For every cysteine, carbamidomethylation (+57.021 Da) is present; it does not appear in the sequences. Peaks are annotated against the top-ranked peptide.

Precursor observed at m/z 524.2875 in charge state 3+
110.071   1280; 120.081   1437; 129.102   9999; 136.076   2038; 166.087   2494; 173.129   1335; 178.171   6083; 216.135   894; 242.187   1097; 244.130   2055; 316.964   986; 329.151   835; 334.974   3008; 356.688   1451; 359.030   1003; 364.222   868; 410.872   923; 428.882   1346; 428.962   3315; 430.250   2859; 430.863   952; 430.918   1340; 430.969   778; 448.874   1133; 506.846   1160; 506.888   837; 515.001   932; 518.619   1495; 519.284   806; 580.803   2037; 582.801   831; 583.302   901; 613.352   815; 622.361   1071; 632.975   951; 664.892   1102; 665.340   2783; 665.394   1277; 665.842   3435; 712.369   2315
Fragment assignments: Imm-H 110.071 | Imm-F 120.081 | Imm-Y 136.076 | y1 166.087 | b2 242.187 | y2 329.151 | y6^2 356.688 | b6-H2O^2 364.222 | b7^2 430.250 | precursor-NH3^3 518.619 | b11-NH3^2 613.352 | y11^2 665.340 | y11^2+i 665.842 | y6 712.369
Likeliest peptide: LKTHKHNPASKYF
Posterior probability: 90%
Elemental formula: C73H111N21O18; Matched intensity: 35%; Bond coverage: 4 of 12; Measured neutral mass: 1569.841 Da

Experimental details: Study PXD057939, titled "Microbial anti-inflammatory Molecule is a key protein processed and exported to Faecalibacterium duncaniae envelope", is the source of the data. The sample is from Faecalibacterium duncaniae. Sample conditions: strain: A2-165; medium: BHIS-GAC (brain heart infusion, yeast extract, glucose, acetate, cysteine); material: culture supernatant; extract: Oasis HLB solid-phase extraction, 10 kDa filtrate (peptides); time: 25 h (late stationary phase). These are peptides measured without any protease digest. Which instrument and fragmentation? Orbitrap Fusion Lumos and HCD.